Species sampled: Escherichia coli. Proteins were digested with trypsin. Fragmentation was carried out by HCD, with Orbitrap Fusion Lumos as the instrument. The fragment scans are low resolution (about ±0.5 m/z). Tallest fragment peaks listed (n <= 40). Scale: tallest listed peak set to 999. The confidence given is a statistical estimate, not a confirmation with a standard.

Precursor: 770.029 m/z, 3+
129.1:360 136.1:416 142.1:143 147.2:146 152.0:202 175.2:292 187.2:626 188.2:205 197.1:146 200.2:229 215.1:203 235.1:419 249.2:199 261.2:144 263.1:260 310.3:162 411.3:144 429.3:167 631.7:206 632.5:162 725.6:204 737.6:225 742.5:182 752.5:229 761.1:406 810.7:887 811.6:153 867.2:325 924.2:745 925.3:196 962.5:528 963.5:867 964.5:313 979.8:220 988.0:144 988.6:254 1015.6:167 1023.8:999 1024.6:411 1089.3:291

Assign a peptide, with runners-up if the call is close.
  MMAQNIVAWRDENGQFQNR, 99%

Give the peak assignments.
{"175.2": "y1", "235.1": "a2", "263.1": "b2", "725.6": "y11^2+", "761.1": "y12^2+", "810.7": "y13^2+", "867.2": "y14^2+", "924.2": "y15^2+", "988.0": "y16^2+", "1023.8": "y17^2+", "1089.3": "y18^2+"}

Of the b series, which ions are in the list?
b2.

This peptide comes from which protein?
Protein YhgF (yhgF, P46837), residues 515 to 533.